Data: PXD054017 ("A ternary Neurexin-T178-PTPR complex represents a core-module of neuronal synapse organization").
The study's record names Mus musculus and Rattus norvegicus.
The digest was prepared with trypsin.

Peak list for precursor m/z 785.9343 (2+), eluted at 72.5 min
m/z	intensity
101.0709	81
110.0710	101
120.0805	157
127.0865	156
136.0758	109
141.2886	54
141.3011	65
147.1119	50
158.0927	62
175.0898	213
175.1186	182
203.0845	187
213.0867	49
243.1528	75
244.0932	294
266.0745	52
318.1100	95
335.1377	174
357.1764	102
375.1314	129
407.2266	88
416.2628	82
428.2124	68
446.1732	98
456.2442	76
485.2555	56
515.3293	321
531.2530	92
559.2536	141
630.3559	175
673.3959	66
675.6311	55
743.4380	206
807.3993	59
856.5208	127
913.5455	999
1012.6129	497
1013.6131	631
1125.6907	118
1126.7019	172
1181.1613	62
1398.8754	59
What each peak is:
y1 +R 175.1186
y3 +QL 416.2628
y4 +V 515.3293
y5 +D 630.3559
y6 +L 743.4380
y7 +L 856.5208
y8 +G 913.5455
y9 +V 1012.6129
y10 +L 1125.6907
b2 +AM 203.0845
b3 +D 318.1100
b4 +Q 446.1732
b5 +L 559.2536
y1-NH3 158.0927
a2 175.0898
internal DQ 244.0932
internal DQL 357.1764
internal MDQ 375.1314
internal DQLV 456.2442
Q immonium 101.0709
y9 isotope 1013.6131
Assignment: AMDQLVGLLDVQLR
Match confidence: 99%
Error: -0.5 ppm | Bond coverage: 11 of 13 | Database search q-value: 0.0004 | Observed mass: 1569.854 Da